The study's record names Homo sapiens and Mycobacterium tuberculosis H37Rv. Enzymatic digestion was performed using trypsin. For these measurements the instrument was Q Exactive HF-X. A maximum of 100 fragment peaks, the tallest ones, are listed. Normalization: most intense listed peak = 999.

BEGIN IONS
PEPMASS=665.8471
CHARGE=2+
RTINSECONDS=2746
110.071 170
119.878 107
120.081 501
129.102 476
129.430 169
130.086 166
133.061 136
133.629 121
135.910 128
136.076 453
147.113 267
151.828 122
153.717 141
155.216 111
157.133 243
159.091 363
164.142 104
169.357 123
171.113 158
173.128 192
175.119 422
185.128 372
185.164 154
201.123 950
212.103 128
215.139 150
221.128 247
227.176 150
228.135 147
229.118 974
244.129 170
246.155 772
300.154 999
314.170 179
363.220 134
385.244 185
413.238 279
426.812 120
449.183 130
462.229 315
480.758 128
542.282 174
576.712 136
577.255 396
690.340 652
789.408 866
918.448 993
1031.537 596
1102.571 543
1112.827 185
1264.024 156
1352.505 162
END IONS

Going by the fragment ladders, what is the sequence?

The precursor's neutral mass is 1329.680 Da, given m/z 665.8471 and charge 2+.

Reading the y ions from the C-terminus, with water plus a proton (19.018) as the start:
y1 175.119: +156.101 = R
y2 246.155: +71.036 = A
y4 462.229: +216.074 = tentatively D + T, or E + S, order unknown
y5 577.255: +115.026 = D
y6 690.340: +113.085 = L/I
y7 789.408: +99.068 = V
y8 918.448: +129.040 = E
y9 1031.537: +113.089 = L/I
y10 1102.571: +71.034 = A
Last y -> MH+ (whole peptide): 228.12 = tentatively D + L/I, or E + V, order unknown

b series, N-terminal residue first, counted from a proton (1.007):
b2 229.118: +228.111 = tentatively D + L/I, or E + V, or M + P, order unknown
b3 300.154: +71.036 = A
b4 413.238: +113.084 = L/I
b5 542.282: +129.044 = E

Sequence with mass gaps: {228.111}ALEVLD{216.074}AR. L stands for leucine or isoleucine, which have the same mass.

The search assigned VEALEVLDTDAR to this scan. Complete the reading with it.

VE weighs 228.111, for the gap of 228.111.
TD weighs 216.075, for the gap of 216.074.
The peptide's calculated mass is 1329.678 Da.

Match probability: 99%
Peaks accounted for:
m/z 300.154: b3
m/z 918.448: y8
m/z 229.118: b2
m/z 201.123: a2
m/z 789.408: y7
m/z 246.155: y2
m/z 690.340: y6
m/z 1031.537: y9
m/z 1102.571: y10
m/z 175.119: y1
m/z 577.255: y5
m/z 185.128: int AL
m/z 462.229: y4
m/z 413.238: b4
m/z 157.133: int AL-CO
m/z 385.244: a4
m/z 314.170: int EAL
m/z 542.282: b5